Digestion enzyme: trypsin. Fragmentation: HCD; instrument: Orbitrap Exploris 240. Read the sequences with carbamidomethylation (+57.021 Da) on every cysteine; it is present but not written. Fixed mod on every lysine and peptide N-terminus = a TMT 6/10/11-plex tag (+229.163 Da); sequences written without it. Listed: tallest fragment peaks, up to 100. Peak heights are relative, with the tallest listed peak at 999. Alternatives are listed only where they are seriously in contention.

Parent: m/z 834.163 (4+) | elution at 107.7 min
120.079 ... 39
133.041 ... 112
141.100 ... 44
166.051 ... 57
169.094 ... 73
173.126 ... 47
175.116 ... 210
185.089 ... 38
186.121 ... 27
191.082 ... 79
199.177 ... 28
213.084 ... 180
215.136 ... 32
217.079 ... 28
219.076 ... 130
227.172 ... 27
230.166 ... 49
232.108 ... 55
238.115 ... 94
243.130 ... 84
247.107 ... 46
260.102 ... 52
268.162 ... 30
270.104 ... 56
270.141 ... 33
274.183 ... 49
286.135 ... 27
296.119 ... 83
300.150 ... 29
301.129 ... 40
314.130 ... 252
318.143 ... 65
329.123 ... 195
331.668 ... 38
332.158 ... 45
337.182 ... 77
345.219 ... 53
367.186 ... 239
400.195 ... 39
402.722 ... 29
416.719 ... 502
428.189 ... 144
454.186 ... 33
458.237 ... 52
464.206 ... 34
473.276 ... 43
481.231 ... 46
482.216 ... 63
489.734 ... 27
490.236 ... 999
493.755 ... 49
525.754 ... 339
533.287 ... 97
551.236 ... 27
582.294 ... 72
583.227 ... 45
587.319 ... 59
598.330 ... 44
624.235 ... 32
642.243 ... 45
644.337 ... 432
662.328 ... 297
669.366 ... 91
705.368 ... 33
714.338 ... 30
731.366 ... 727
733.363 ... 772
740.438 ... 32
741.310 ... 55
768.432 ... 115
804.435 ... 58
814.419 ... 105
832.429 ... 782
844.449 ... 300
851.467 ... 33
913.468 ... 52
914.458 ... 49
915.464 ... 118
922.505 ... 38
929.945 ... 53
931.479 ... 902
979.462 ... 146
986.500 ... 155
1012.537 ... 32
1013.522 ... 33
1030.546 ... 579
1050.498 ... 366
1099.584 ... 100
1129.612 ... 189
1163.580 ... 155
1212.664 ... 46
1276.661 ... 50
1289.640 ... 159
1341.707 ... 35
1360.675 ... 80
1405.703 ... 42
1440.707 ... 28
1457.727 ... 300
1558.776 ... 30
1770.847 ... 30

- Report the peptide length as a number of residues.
  30 amino acid residues.

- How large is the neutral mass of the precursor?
  The expression (m/z − 1.00728) × 4 evaluates to 3332.623 Da.

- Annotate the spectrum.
  133.041: immonium C(cam) | 141.100: int(PA-CO) | 169.094: int(PA) | 175.116: y1 | 185.089: int(PD-CO) | 191.082: int(M[Oxidation]A-CO) | 199.177: int(LL-CO) | 213.084: int(PD) | 215.136: int(LE-CO) | 217.079: int(DT) | 219.076: int(M[Oxidation]A) | 227.172: int(LL) | 230.166: tag ion | 232.108: int(CV-CO) | 243.130: int(LE) | 247.107: int(VM[Oxidation]) | 260.102: int(CV) | 270.141: int(TPA) | 274.183: y2 | 286.135: int(GVE) | 296.119: int(TPD-H2O) | 300.150: int(VEA) | 314.130: int(TPD) | 318.143: int(AVM[Oxidation]) | 329.123: int(PAC) | 332.158: int(M[Oxidation]AL) | 345.219: y3 | 428.189: int(PACV) | 473.276: y4 | 482.216: int(PDTPA) | 533.287: b3 | 587.319: y5 | 598.330: b4-CH4SO | 642.243: int(PDTPAC) | 644.337: y6 | 662.328: b4 | 669.366: b5-CH4SO | 705.368: a5 | 714.338: y7-NH3 | 731.366: y7 | 733.363: b5 | 768.432: b6-CH4SO | 804.435: a6 | 814.419: b6-H2O | 832.429: b6 | 844.449: y8 | 913.468: y9-H2O | 914.458: y9-NH3 | 915.464: b7-CH4SO | 931.479: y9 | 979.462: b7 | 986.500: b8-CH4SO | 1012.537: y10-H2O | 1013.522: y10-NH3 | 1030.546: y10 | 1050.498: b8 | 1099.584: b9-CH4SO | 1129.612: y11 | 1163.580: b9 | 1212.664: b10-CH4SO | 1276.661: b10 | 1289.640: y12 | 1341.707: b11-CH4SO | 1360.675: y13 | 1405.703: b11 | 1440.707: y14-NH3 | 1457.727: y14 | 1558.776: y15 | 1770.847: y17

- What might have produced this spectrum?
  M[Oxidation]GVEAVM[Oxidation]ALLEGTPDTPACVVSLSGNQAVR
Match confidence: firm, 99%
Close rivals: none